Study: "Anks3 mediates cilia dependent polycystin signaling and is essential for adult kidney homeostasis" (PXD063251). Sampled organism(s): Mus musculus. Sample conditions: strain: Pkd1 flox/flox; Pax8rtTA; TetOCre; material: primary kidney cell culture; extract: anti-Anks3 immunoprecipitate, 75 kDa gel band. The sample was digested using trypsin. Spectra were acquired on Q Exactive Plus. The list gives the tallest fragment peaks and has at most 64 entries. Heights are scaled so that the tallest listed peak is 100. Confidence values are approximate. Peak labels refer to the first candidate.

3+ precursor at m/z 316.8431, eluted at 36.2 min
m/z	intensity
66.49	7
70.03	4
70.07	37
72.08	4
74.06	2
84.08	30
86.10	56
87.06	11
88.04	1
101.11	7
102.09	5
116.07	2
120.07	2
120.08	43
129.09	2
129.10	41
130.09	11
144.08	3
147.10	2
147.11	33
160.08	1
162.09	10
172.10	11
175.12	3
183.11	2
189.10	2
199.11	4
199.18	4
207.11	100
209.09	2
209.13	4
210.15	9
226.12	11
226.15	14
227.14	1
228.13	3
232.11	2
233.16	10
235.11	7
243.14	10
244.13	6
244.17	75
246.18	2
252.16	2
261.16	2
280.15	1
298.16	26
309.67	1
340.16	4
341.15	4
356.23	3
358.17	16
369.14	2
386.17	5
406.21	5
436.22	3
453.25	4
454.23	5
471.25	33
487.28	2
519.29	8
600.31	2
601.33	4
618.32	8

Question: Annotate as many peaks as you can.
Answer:
* 147.11 = y1
* 74.06 = y1++
* 244.17 = y2
* 487.28 = y4
* 601.33 = y5
* 235.11 = b2
* 129.10 = y1-H2O
* 130.09 = y1-NH3
* 226.15 = y2-H2O
* 227.14 = y2-NH3
* 207.11 = a2
* 228.13 = internal LN
* 233.16 = internal FL-CO
* 243.14 = internal NK
* 244.13 = internal KD
* 261.16 = internal FL
* 356.23 = internal LNK
* 358.17 = internal NKD
* 471.25 = internal LNKD
* 70.07 = P immonium
* 84.08 = K-NH3 immonium
* 86.10 = L/I immonium
* 87.06 = N immonium
* 88.04 = D immonium
* 101.11 = K immonium
* 120.08 = F immonium

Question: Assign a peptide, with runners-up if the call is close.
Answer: SFLNKDPK (prob. 0.95)

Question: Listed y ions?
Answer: y1, y2, y4 and y5.